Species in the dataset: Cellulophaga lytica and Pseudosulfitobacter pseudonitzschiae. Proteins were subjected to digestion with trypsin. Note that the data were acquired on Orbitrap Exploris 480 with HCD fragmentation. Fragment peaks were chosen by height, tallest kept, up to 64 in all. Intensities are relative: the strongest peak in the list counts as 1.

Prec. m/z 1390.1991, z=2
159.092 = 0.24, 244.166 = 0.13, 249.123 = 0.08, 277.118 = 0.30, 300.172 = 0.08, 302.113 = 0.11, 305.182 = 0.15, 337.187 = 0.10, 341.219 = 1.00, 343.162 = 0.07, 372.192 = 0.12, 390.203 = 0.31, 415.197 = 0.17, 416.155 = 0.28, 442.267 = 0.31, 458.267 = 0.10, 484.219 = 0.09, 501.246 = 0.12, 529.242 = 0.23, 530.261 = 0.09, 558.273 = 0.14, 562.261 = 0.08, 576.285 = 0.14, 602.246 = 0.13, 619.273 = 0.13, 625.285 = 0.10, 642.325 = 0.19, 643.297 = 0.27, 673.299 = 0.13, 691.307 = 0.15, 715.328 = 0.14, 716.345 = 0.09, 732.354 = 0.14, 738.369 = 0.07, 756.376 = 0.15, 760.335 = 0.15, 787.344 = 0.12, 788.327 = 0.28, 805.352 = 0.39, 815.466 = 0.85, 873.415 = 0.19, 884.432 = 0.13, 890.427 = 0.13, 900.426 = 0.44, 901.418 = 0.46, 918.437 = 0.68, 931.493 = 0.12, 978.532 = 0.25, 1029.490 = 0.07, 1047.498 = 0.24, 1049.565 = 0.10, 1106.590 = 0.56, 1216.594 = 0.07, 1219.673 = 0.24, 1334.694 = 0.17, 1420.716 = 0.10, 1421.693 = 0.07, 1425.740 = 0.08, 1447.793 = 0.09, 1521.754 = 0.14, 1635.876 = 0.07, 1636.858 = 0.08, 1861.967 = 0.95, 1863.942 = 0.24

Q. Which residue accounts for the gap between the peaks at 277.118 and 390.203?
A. The gap is 113.085, which matches leucine or isoleucine (L/I), residue mass 113.084.

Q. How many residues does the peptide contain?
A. A total of 24 residues.

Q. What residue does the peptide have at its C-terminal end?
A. K, that is, lysine.

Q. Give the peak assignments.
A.
244.17,y2+
341.22,y3+
442.27,y4+
815.47,y7+
978.53,y8+
1049.57,y9+
1106.59,y10+
1219.67,y11+
1334.69,y12+
1447.79,y13+
1635.88,y15+
1861.97,y17+
931.49,y17++
277.12,b2+
390.20,b3+
576.29,b4+
691.31,b5+
805.35,b6+
918.44,b7+
372.19,b3-H2O+
558.27,b4-H2O+
673.30,b5-H2O+
787.34,b6-H2O+
788.33,b6-NH3+
900.43,b7-H2O+
901.42,b7-NH3+
249.12,a2+
300.17,int LW
302.11,int WD
343.16,int DNI
415.20,int LWD
416.16,int WDN
529.24,int LWDN
643.30,int PESTLD
159.09,Imm-W

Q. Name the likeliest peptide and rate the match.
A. EFLWDNIPESTLDIGAYPYITPPK
Confidence in the match: confident
Not ruled out: none

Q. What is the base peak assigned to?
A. You are looking at y3+ at m/z 341.219, which corresponds to the last 3 residues (PPK), charge 1+.

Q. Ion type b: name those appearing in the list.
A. b2, b3, b4, b5, b6 and b7.

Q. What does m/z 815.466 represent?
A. Peak m/z 815.466 -> y7+: the last 7 residues (PYITPPK), charge 1+.

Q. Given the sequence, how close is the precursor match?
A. Since the calculated m/z is 1390.1969, the error works out to +1.6 ppm.